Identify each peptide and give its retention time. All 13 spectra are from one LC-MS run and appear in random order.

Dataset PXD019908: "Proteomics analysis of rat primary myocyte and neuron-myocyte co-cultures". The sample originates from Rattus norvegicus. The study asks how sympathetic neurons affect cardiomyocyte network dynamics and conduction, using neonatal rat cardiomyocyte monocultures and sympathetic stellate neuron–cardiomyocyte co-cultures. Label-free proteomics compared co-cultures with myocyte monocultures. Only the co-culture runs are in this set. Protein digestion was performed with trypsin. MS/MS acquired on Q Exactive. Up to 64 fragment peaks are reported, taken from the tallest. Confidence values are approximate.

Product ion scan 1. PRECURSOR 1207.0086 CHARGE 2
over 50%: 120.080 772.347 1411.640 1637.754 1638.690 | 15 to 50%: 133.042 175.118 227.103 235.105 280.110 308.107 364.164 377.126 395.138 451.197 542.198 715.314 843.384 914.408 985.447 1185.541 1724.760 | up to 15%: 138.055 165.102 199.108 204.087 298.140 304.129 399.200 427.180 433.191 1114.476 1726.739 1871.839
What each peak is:
120.080,Imm-F
133.042,Imm-C(cam)
175.118,y1
199.108,internal-PE-28
227.103,internal-PE
235.105,b2
280.110,internal-FC[+57.0215]-28
298.140,internal-PEA
308.107,internal-FC[+57.0215]
364.164,b3-18
377.126,internal-SFC[+57.0215]-18
395.138,internal-SFC[+57.0215]
427.180,internal-EPEA
542.198,b4
715.314,y6
772.347,y7
843.384,y8
914.408,y9
985.447,y10
1114.476,y11
1185.541,y12
1411.640,y14
1637.754,y16
1724.760,y17
1871.839,y18
First choice: FSFC[+57.0215]FSPEPEAEAAAGPGPC[+57.0215]ER, probability 0.99
Elution time: 90.6 minutes

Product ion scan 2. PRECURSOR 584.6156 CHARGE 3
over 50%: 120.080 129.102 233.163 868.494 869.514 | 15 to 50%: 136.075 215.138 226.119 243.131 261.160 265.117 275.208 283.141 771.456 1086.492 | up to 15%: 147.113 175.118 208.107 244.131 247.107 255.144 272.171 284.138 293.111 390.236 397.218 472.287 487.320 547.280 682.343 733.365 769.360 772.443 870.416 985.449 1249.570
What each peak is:
120.080,Imm-F
129.102,y1-18
136.075,Imm-Y
147.113,y1
233.163,a2
244.131,internal-DK
247.107,internal-YT-18
261.160,b2
265.117,internal-YT
275.208,y2
293.111,internal-EY
390.236,y3
682.343,y5
870.416,y7
985.449,y8
1086.492,y9
1249.570,y10
First choice: LFLEYTDTSYEDKK, probability 0.99
Elution time: 71.7 minutes

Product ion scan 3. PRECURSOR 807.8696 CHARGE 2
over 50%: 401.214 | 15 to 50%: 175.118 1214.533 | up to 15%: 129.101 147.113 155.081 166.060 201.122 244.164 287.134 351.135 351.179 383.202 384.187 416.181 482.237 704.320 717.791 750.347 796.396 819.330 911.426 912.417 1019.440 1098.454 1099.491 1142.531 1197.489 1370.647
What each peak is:
175.118,y1
201.122,a2
287.134,y2-17
383.202,y3-18
384.187,y3-17
401.214,y3
704.320,y6
750.347,y13^2
796.396,b7
911.426,b8
1019.440,y9
1099.491,b10
1197.489,b11-17
1214.533,b11
First choice: DLPNRAEDTSDPER, probability 0.99
Elution time: 37.9 minutes

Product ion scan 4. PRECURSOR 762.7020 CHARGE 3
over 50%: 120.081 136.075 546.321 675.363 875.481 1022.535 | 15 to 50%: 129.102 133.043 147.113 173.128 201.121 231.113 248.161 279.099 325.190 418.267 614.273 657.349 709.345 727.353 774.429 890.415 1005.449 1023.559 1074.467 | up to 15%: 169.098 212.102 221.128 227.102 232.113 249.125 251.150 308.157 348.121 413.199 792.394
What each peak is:
120.081,Imm-F
129.102,y1-18
133.043,Imm-C(cam)
136.075,Imm-Y
147.113,y1
201.121,y4-17^2
212.102,b2
248.161,y2
279.099,internal-YD
308.157,b3-17
325.190,b3
413.199,internal-PLSD
418.267,y4
546.321,y6
614.273,b6
657.349,y7-18
675.363,y7
709.345,b7-18
727.353,b7
774.429,y8
875.481,y9
890.415,b8
1005.449,b9
1022.535,y10
First choice: NPLSDSLYDC[+57.0215]VFTVEGAGLTK, probability 0.99
Elution time: 104.7 minutes

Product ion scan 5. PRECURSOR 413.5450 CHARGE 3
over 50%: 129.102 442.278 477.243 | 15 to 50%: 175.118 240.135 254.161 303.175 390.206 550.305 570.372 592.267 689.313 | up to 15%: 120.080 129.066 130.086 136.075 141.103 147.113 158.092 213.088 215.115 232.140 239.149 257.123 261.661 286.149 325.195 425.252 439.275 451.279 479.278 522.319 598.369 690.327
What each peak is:
129.066,internal-AG
141.103,a2
158.092,y1-17
175.118,y1
215.115,y2-17
232.140,y2
254.161,internal-PR
286.149,y3-17
303.175,y3
325.195,b3
390.206,y4
477.243,y5
550.305,b5
592.267,y6
689.313,y7
First choice: APRPQPDSSAGR, probability 0.99
Elution time: 24.6 minutes

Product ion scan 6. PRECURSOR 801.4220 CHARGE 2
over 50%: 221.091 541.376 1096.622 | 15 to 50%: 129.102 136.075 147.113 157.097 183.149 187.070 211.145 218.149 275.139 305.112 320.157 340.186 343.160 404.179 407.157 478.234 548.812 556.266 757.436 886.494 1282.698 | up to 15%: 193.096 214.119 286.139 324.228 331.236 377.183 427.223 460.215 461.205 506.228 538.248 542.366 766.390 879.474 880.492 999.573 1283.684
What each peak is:
129.102,y1-18
136.075,Imm-Y
147.113,y1
157.097,internal-GV
183.149,internal-PL-28
187.070,internal-GE
193.096,a2
211.145,internal-PL
214.119,internal-GVG
218.149,y2
221.091,b2
286.139,internal-VGE
320.157,b3
324.228,internal-PLI
331.236,y3
340.186,internal-EPL
343.160,internal-GVGE
377.183,b4
506.228,b5
541.376,y5
548.812,y10^2
757.436,y7
886.494,y8
999.573,y9
1096.622,y10
1282.698,y12
First choice: YGVGEPLESEPLIAK, probability 0.99
Elution time: 80.8 minutes

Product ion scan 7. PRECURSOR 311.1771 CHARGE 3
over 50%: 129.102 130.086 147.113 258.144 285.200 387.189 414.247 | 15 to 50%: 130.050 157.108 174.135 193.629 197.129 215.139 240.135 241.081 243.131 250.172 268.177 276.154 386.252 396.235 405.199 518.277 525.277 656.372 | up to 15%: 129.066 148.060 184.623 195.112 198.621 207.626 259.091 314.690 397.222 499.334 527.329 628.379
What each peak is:
129.102,y1-18
130.086,y1-17
147.113,y1
198.621,b3-18^2
207.626,b3^2
215.139,internal-EL-28
241.081,internal-EE-18
243.131,internal-EL
258.144,y2-18
259.091,internal-EE
268.177,b2-17
276.154,y2
285.200,b2
386.252,a3
387.189,y3-18
396.235,b3-18
397.222,b3-17
405.199,y3
414.247,b3
499.334,a4
518.277,y4
527.329,b4
628.379,a5
656.372,b5
First choice: RKELEEK, probability 0.85; else none of these, probability 0.15
Elution time: 18.5 minutes

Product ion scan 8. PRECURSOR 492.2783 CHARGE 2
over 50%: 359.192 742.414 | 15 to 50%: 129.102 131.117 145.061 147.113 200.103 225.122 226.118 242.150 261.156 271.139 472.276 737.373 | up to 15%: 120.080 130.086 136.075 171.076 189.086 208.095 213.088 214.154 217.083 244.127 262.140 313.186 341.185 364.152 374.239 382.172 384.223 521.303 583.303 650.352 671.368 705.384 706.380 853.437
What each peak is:
129.102,y1-18
130.086,y1-17
147.113,y1
200.103,internal-QA
213.088,internal-PD
214.154,a2
225.122,b2-17
242.150,b2
244.127,y2-18
262.140,y2
271.139,internal-QAA
313.186,b3
341.185,y3-18
359.192,y3
384.223,b4
472.276,y4
583.303,y5-17
671.368,y6
742.414,y7
853.437,y8-17
First choice: LQAAQLPDK, probability 0.99
Elution time: 48.0 minutes

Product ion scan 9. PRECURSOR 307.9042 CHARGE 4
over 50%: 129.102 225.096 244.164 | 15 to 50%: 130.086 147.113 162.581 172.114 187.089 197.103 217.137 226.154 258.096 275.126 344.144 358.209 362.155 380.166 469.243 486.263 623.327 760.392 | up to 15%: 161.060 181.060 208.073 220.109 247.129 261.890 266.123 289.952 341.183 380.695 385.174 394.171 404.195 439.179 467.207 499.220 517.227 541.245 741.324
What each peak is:
129.102,y1-18
130.086,y1-17
147.113,y1
217.137,a2
226.154,y2-18
244.164,y2
341.183,y3-17
344.144,internal-SHH-18
358.209,y3
362.155,internal-SHH
380.166,internal-HQN
380.695,y6^2
469.243,y4-17
486.263,y4
517.227,internal-HHQN
623.327,y5
760.392,y6
First choice: MISHHHQNPK, probability 0.99
Elution time: 17.0 minutes

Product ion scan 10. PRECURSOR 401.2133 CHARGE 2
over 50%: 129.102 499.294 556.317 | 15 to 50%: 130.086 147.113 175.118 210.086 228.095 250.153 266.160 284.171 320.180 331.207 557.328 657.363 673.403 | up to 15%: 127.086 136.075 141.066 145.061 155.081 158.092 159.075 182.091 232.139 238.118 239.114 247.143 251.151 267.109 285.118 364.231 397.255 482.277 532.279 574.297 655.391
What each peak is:
127.086,internal-GP-28
141.066,internal-TG-18
145.061,b2
155.081,internal-GP
158.092,y1-17
159.075,internal-TG
175.118,y1
228.095,b3-18
250.153,y5^2
285.118,b4-18
320.180,y7-18^2
331.207,y3
499.294,y5
556.317,y6
657.363,y7
First choice: GSTGPAGVR, probability 0.99
Elution time: 27.7 minutes

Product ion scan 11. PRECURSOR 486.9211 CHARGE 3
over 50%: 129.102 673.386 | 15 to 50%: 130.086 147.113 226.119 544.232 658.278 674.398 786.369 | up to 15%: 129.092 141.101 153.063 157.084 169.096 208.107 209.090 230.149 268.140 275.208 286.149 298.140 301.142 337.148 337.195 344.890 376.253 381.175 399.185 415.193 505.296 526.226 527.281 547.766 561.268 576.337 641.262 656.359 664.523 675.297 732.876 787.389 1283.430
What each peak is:
129.102,y1-18
130.086,y1-17
141.101,internal-PA-28
147.113,y1
169.096,internal-PA
230.149,internal-TK
268.140,b2-18
275.208,y2
286.149,b2
298.140,internal-PAE
337.195,y6^2
376.253,y3
399.185,internal-PAET
415.193,b3
505.296,y4
526.226,b4-18
527.281,internal-PAETK
544.232,b4
576.337,y5
641.262,b5-17
656.359,y6-17
658.278,b5
673.386,y6
786.369,b6
First choice: EREENKPAETKK, probability 0.99
Elution time: 14.7 minutes

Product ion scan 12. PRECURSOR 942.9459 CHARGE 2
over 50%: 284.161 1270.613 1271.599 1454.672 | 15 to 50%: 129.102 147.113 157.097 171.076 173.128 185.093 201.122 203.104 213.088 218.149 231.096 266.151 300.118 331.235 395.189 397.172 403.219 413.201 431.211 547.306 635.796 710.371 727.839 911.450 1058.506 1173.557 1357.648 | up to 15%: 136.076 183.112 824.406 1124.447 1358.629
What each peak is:
129.102,y1-18
136.076,Imm-Y
147.113,y1
157.097,internal-PS-28
173.128,a2
183.112,b2-18
185.093,internal-PS
201.122,b2
203.104,internal-TE-28
213.088,internal-PD
218.149,y2
231.096,internal-TE
284.161,b3-18
300.118,internal-SPD
331.235,y3
397.172,internal-PSPD
403.219,a4
413.201,b4-18
431.211,b4
547.306,y5
635.796,y11^2
710.371,y6
727.839,y13^2
824.406,y7
911.450,y8
1058.506,y9
1173.557,y10
1270.613,y11
1357.648,y12
1454.672,y13
First choice: LSTEPSPDFSNYSEIAK, probability 0.99
Elution time: 73.6 minutes

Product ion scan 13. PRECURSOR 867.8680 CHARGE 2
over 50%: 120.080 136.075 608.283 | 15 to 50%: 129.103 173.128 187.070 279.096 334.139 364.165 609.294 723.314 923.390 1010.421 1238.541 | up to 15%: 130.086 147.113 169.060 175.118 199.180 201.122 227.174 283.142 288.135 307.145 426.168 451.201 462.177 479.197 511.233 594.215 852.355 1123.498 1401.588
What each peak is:
120.080,Imm-F
129.103,y1-18
130.086,y1-17
136.075,Imm-Y
147.113,y1
169.060,b2-18
173.128,internal-LS-28
187.070,b2
201.122,internal-LS
279.096,internal-YD
307.145,y2
334.139,b3
364.165,y3
426.168,internal-FYD
462.177,internal-PFGC[+57.0215]
479.197,b4-18
511.233,y4
594.215,b5-18
608.283,y5
723.314,y6
852.355,y7
923.390,y8
1010.421,y9
1123.498,y10
1238.541,y11
1401.588,y12
First choice: EGFYDLSAEDPFGC[+57.0215]K, probability 0.99
Elution time: 91.9 minutes